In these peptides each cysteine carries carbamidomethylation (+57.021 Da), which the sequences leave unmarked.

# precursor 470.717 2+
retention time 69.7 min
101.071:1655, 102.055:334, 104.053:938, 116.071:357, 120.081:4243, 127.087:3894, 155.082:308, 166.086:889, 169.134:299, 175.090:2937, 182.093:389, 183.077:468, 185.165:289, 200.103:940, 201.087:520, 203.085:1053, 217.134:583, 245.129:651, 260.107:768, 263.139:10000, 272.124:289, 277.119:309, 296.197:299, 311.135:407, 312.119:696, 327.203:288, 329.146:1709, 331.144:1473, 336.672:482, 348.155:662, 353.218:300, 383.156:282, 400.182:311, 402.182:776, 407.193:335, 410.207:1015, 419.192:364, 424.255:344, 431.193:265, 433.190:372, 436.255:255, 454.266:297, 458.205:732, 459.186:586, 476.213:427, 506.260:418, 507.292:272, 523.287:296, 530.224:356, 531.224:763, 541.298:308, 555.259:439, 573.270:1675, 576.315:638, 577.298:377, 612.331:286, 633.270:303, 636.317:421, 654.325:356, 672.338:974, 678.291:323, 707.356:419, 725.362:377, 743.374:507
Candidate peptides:
- AMQAEFPF (0.99)
Modifications: none
Chemical formula: C44H61N9O12S
Calculated mass: 939.4160 Da
Explained intensity: 61%
From protein: ZP domain-containing protein-like (LOC116286477, A0A6P8H8V9)
Location: 134-141
Observed mass: 939.419 Da
Stretches of unproven order: A1-M2
Peak identities: 101.071: imm(Q), 102.055: imm(E), 104.053: imm(M), 120.081: imm(F), 166.086: y1+, 175.090: a2+, 183.077: AE-H2O internal, 200.103: QA internal, 201.087: AE internal, 203.085: b2+, 245.129: y2-H2O+, 260.107: MQ internal, 263.139: y2+, 277.119: EF internal, 311.135: QAE-H2O internal, 329.146: QAE internal, 331.144: b3+, 348.155: AEF internal, 402.182: b4+, 410.207: y3+, 476.213: QAEF internal, 531.224: b5+, 678.291: b6+

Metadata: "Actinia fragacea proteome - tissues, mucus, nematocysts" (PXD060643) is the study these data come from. The origin of the sample is Actinia fragacea. Experimental condition: extract: SDT buffer protein extract, trypsin digest. Proteins were cut into peptides with trypsin. How were the spectra acquired? On Q Exactive HF, using HCD.